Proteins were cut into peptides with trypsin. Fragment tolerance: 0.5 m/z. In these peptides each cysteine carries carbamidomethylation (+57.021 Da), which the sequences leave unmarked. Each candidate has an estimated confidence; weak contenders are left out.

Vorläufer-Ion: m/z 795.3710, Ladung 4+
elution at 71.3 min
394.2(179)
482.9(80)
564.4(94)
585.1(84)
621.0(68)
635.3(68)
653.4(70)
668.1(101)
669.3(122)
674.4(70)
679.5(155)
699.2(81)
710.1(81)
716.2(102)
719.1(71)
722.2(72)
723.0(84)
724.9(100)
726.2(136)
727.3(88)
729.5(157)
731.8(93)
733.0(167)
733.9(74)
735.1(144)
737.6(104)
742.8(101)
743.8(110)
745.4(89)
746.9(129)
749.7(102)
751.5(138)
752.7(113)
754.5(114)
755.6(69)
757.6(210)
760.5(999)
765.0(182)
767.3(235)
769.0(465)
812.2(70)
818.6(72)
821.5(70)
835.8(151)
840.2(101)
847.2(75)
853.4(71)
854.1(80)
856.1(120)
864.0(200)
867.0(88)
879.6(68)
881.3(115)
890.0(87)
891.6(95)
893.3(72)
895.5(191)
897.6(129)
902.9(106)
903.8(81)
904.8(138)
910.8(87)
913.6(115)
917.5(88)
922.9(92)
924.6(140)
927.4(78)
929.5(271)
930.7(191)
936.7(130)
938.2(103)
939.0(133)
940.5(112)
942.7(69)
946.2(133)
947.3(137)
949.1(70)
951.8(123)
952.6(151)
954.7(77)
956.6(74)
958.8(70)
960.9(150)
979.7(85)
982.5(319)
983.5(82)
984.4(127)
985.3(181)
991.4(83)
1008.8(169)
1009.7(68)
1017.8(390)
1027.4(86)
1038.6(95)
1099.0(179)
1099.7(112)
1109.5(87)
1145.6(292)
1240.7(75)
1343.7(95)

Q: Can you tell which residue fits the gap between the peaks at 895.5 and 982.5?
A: The residue matching the gap of 87.0 is serine (S), residue mass 87.0.

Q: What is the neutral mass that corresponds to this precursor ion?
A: 3177.455 Da; that is (m/z − 1.00728) times 4.

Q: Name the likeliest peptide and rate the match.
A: DNAAVDGISLHLQDTCPLLYSTDDAVCSK
Posterior probability: 0.99
Alternative assignments: -

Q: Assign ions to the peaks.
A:
y3	394.2
y5	564.4
y6	679.5
y8	895.5
y9	982.5
y10	1145.6
y13²⁺	735.1
b10	956.6
b13²⁺	668.1
b16²⁺	856.1
b17²⁺	904.8
b19²⁺	1017.8
b20²⁺	1099.0
b25²⁺	1343.7
y11-H2O	1240.7
y9 isotope	983.5

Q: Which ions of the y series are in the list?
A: y3, y5, y6, y8, y9, y10 and y13.

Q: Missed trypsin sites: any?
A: None present.